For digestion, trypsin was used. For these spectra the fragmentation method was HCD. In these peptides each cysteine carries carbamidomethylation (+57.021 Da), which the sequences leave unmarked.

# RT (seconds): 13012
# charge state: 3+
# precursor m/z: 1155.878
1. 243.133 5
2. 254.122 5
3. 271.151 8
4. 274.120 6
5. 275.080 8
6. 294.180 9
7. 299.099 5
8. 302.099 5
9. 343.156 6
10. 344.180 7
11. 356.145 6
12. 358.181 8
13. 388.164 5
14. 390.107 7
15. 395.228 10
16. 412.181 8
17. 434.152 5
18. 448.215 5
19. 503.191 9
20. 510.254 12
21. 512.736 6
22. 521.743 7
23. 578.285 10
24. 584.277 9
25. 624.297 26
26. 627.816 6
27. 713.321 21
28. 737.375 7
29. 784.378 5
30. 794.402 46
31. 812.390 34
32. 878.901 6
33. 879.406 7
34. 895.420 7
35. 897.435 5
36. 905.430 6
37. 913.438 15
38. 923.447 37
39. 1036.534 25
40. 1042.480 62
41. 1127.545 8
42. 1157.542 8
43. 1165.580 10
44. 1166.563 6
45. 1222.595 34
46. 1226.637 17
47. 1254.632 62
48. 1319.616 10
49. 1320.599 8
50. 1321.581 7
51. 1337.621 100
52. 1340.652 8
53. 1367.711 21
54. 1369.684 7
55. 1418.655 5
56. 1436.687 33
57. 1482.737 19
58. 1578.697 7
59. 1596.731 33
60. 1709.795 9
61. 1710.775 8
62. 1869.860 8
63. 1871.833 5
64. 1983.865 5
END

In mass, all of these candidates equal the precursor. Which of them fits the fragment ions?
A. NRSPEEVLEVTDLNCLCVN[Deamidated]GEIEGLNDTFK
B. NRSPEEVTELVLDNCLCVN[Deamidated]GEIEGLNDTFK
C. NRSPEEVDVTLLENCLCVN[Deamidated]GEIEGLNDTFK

Answer: B, NRSPEEVTELVLDNCLCVN[Deamidated]GEIEGLNDTFK.

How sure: 99%
Ions assigned: 294.18 [y2], 395.23 [y3], 510.25 [y4], 624.30 [y5], 737.38 [y6], 794.40 [y7], 923.45 [y8], 1036.53 [y9], 1165.58 [y10], 1222.60 [y11], 1337.62 [y12], 1436.69 [y13], 1596.73 [y14], 1709.80 [y15], 1983.87 [y17], 271.15 [b2], 358.18 [b3], 584.28 [b5], 713.32 [b6], 812.39 [b7], 913.44 [b8], 1042.48 [b9], 521.74 [b9^2], 578.29 [b10^2], 1254.63 [b11], 627.82 [b11^2], 1367.71 [b12], 1482.74 [b13], 878.90 [b15^2], 905.43 [y8-18], 1319.62 [y12-18], 1320.60 [y12-17], 1418.66 [y13-18], 1578.70 [y14-18], 254.12 [b2-17], 895.42 [b8-18], 448.22 [b8-18^2], 512.74 [b9-18^2], 1226.64 [a11], 243.13 [internal EL], 274.12 [internal CL], 275.08 [internal NC], 302.10 [internal N[Deamidated]GE], 344.18 [internal TEL], 356.15 [internal PEE], 388.16 [internal NCL], 390.11 [internal DNC], 434.15 [internal CLC], 503.19 [internal LDNC], 879.41 [b15^2 13C]